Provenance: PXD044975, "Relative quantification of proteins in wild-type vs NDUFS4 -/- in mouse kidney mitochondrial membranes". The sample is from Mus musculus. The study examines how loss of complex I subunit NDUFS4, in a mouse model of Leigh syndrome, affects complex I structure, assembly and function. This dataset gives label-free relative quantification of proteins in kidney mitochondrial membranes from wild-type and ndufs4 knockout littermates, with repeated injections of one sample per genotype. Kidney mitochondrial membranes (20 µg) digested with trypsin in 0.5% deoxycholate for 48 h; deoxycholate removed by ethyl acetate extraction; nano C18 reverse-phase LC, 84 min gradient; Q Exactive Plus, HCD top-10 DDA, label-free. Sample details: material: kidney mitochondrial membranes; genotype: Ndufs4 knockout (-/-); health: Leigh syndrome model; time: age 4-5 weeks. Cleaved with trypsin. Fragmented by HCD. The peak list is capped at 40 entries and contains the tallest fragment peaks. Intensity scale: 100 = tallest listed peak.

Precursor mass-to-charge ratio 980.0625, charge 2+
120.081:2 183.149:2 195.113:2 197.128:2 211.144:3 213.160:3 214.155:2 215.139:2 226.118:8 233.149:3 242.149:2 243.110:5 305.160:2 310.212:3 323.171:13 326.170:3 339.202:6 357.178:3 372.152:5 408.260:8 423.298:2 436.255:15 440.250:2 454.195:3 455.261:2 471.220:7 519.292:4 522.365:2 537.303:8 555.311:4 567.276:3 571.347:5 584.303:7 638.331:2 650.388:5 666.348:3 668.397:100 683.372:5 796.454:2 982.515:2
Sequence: LVNQEVLADPLVPPQLTI
Reliability: 99%
Runners-up: n/a
Mods: none | Formula: C90H151N21O27 | Error: +0.8 ppm | Matched intensity: 88% | Bonds covered: 9 of 17 | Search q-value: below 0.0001 | Source protein: NADH-ubiquinone oxidoreductase 75 kDa subunit, mitochondrial (Ndufs1, Q91VD9) | Protein's organism: Mus musculus | Precursor neutral mass: 1958.110 Da | Order not fixed by the main ion series: L1-V2, N3-Q4, A8-D9, P10-V12, P14-L16, T17-I18
Fragment annotation:
internal-PL-CO: 183.149
internal-PP: 195.113
internal-VP: 197.128
internal-PL: 211.144
b2: 213.160
internal-QL-CO: 214.155
y2-H2O: 215.139
internal-PQ: 226.118
y2: 233.149
internal-QL: 242.149
internal-NQ: 243.110
internal-PLV: 310.212
internal-PPQ: 323.171
internal-DPL: 326.170
internal-PQL: 339.202
internal-QEV: 357.178
internal-NQE: 372.152
internal-PPQL: 436.255
internal-PQLT: 440.250
b4: 455.261
internal-VNQE: 471.220
internal-PPQLT: 537.303
b5-NH3: 567.276
y5: 571.347
b5: 584.303
y6-H2O: 650.388
b6-NH3: 666.348
y6: 668.397
b6: 683.372
b7: 796.454
b9: 982.515